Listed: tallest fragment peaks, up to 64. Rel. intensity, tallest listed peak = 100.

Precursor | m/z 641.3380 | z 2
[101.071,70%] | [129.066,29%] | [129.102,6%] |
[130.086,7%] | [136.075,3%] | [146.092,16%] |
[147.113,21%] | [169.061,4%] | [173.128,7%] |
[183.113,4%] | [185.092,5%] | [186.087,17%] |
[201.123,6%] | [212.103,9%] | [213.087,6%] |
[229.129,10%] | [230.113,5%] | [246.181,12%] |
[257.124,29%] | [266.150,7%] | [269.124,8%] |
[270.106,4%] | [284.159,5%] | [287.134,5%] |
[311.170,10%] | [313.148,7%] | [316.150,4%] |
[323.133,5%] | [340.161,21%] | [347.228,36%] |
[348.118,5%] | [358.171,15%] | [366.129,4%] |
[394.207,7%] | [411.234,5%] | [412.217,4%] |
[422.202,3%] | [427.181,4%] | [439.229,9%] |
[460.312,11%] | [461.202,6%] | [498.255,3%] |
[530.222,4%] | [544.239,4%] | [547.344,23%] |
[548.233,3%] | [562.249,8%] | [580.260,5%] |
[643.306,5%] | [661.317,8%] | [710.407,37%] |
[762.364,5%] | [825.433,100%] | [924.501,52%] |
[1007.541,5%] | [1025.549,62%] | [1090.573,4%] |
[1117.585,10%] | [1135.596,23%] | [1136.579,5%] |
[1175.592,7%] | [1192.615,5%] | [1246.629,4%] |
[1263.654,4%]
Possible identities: {"AGQTVDYSITVK": "near certain, 99%"}
Mods: none
Elemental formula: C56H92N14O20
Error: +0.2 ppm
Share of listed intensity explained: 79%
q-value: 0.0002
Taxon: Nitrososphaera viennensis
Observed mass: 1280.661 Da
Residues whose order the peaks leave open: A1-G2
Peak labels: a2+ 101.07, b2+ 129.07, y1-H2O+ 129.10, y1-NH3+ 130.09, imm Y 136.08, y1+ 147.11, int TV-CO 173.13, int TV-H2O 183.11, int GQ 186.09, int TV 201.12, int QT-H2O 212.10, a3+ 229.13, int QT 230.11, y2+ 246.18, b3+ 257.12, int GQT-H2O 269.12, int GQT 287.13, int TVD 316.15, b4-H2O+ 340.16, y3+ 347.23, int DYS-H2O 348.12, b4+ 358.17, int DYS 366.13, b5-H2O+ 439.23, y4+ 460.31, y5+ 547.34, y6+ 710.41, y7+ 825.43, y8+ 924.50, y9-H2O+ 1007.54, y9+ 1025.55, y10-H2O+ 1135.60, y10-NH3+ 1136.58, y11-H2O+ 1192.62

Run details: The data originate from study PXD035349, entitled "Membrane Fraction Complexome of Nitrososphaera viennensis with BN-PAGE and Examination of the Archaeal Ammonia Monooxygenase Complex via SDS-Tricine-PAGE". In terms of species, the sample is from Nitrososphaera viennensis EN76. Protease: trypsin. MS used: Q Exactive HF. Charge deconvolution was applied to those fragments whose charge was readable.